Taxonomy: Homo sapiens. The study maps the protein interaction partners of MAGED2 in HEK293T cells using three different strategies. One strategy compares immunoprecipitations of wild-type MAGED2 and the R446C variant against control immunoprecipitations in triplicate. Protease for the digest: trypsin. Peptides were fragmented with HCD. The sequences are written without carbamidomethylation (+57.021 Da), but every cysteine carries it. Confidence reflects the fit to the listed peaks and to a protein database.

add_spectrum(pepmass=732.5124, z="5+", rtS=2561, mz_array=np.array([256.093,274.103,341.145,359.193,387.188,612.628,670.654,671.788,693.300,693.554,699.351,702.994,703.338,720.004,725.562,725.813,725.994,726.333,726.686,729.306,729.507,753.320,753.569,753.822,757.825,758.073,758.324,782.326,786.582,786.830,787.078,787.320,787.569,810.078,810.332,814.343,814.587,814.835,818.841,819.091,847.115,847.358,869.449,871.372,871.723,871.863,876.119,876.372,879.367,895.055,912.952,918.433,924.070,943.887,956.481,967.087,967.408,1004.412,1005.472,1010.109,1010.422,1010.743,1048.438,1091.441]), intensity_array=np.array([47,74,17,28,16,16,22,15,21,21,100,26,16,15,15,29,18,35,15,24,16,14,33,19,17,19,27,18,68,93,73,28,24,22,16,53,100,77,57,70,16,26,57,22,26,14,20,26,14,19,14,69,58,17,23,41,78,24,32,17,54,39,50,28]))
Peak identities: 814.835: y14²⁺; 879.367: y15²⁺ +E; 943.887: y16²⁺ +E; 871.372: y23³⁺; 895.055: y24³⁺ +A; 924.070: y25³⁺ +S; 967.087: y26³⁺ +E; 1010.109: y27³⁺ +E; 1048.438: y28³⁺ +D; 1091.441: y29³⁺ +E; 274.103: b3 +ASD; 387.188: b4 +L; 758.324: b15²⁺; 256.093: b3-H2O; 359.193: a4
Assignment: ASDLEDEESAARGPSQEEEDNHSDEEDRASEPK - 90%
Modifications: none
Formula: C143H220N44O69
Calculated mass: 3657.5059 Da
Precursor error: +5.4 ppm
Intensity explained: 24%
Bonds covered: 12 of 32
Protein: Zinc finger CCCH domain-containing protein 18 (ZC3H18, Q86VM9)
Organism: Homo sapiens
Observed mass: 3657.526 Da